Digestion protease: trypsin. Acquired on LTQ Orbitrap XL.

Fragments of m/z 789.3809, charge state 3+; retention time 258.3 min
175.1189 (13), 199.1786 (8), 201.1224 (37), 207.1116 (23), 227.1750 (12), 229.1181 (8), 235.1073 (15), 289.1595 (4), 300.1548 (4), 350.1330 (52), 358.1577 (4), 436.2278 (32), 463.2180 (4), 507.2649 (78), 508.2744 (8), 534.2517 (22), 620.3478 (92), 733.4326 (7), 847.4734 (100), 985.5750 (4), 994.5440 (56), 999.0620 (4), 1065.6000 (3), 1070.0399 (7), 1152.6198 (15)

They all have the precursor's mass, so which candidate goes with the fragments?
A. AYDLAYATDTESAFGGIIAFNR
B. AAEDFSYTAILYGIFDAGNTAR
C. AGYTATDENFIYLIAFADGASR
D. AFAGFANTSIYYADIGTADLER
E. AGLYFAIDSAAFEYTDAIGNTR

Result: A, AYDLAYATDTESAFGGIIAFNR. b and y ions matched: 13 for A, 1 for B, 1 for C, 1 for D and 1 for E.

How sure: 99%
Labelled peaks:
175.1189  y1
199.1786  int II-CO
201.1224  int DL-CO
207.1116  a2
227.1750  int II
229.1181  int DL
235.1073  b2
289.1595  y2
300.1548  int DLA
350.1330  b3
436.2278  y3
463.2180  b4
507.2649  y4
534.2517  b5
620.3478  y5
733.4326  y6
847.4734  y8
994.5440  y9
1152.6198  y11